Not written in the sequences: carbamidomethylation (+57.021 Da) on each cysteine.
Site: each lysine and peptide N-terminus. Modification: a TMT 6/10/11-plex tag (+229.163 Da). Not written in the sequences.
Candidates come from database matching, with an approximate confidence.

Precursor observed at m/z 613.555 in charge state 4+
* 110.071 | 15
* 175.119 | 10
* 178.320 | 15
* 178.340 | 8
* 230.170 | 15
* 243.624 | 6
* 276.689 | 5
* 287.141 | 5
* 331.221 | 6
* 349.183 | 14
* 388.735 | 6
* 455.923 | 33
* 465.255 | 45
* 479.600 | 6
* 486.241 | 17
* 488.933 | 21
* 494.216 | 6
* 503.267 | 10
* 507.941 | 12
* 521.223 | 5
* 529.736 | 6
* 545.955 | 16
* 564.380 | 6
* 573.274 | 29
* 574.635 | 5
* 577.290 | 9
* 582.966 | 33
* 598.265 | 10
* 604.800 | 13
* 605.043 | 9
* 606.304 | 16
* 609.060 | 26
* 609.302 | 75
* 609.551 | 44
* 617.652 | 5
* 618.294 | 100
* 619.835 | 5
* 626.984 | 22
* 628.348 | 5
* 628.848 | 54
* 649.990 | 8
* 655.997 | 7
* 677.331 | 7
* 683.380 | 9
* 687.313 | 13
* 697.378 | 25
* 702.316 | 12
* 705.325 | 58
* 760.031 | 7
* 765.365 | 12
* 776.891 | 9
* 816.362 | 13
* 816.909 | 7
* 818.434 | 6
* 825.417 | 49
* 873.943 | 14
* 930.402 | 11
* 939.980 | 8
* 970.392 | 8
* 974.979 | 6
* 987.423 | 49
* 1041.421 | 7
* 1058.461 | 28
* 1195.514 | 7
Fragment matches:
mz,ion
175.119,y1+
349.183,y3+
486.241,y4+
243.624,y4++
573.274,y5+
287.141,y5++
702.316,y6+
816.362,y7+
930.402,y8+
987.423,y9+
494.216,y9++
1058.461,y10+
529.736,y10++
1195.514,y11+
598.265,y11++
776.891,y12++
825.417,y13++
873.943,y14++
582.966,y14+++
974.979,y16++
503.267,b3+
618.294,b4+
705.325,b5+
628.848,b8++
697.378,b9++
465.255,b9+++
488.933,b10+++
507.941,b11+++
818.434,b12++
545.955,b12+++
626.984,b14+++
655.997,b15+++
970.392,y9-NH3+
521.223,y10-NH3++
816.909,y13-NH3++
687.313,b5-H2O+
677.331,a5+
609.302,parent-NH3++++
110.071,imm. H
230.170,tag ion
609.551,parent-NH3++++ iso1
Top hit: GSEDSPPKHAGNNESHSSR
Certainty: 99%
Modified residues: only the fixed ones; Molecular formula: C94[13C]8H161N31[15N]2O37; Bonds covered: 15 of 18; From protein: Phosphatidylserine synthase 1 (PTDSS1, P48651); Residues: 438-456; Species: Homo sapiens

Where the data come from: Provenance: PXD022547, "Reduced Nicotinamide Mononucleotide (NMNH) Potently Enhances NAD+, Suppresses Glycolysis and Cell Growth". The sample under study is from Homo sapiens. Conditions of this sample: material: cultured cells. Digest: trypsin. Instrument: Orbitrap Fusion Lumos (fragmentation by HCD).